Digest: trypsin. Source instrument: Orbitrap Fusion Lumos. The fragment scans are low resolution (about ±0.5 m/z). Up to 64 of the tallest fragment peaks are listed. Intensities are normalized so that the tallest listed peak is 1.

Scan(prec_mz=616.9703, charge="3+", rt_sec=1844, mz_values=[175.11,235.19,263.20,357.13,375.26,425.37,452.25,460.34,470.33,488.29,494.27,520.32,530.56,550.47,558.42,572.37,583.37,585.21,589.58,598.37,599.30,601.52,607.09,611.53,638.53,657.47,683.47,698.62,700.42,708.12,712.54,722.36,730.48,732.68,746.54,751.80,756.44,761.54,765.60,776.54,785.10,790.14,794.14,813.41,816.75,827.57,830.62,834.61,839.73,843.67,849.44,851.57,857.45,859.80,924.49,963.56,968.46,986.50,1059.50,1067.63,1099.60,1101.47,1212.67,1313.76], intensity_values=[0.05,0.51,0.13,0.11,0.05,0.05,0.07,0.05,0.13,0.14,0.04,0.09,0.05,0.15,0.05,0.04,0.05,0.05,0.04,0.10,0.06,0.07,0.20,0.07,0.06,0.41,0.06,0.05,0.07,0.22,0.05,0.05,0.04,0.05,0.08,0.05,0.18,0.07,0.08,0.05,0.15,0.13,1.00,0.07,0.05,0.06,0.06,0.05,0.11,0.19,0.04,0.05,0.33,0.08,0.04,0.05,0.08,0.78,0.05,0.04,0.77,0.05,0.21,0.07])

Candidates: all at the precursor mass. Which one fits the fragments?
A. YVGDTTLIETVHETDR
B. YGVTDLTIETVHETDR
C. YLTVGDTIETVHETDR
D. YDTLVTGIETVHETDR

A fits best. How many b and y ions match? 16 for A, 11 for B, 9 for C and 9 for D.

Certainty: 99%
Peak assignments:
| m/z | ion |
|---|---|
| 175.11 | y1 |
| 235.19 | a2 |
| 263.20 | b2 |
| 520.32 | y4 |
| 550.47 | y9²⁺ |
| 607.09 | y10²⁺ |
| 657.47 | y11²⁺ or y5 |
| 708.12 | y12²⁺ |
| 756.44 | y6 |
| 765.60 | y13²⁺ |
| 785.10 | y14-H2O²⁺ |
| 794.14 | y14²⁺ |
| 843.67 | y15²⁺ |
| 857.45 | y7 |
| 968.46 | y8-H2O |
| 986.50 | y8 |
| 1099.60 | y9 |
| 1212.67 | y10 |
| 1313.76 | y11 |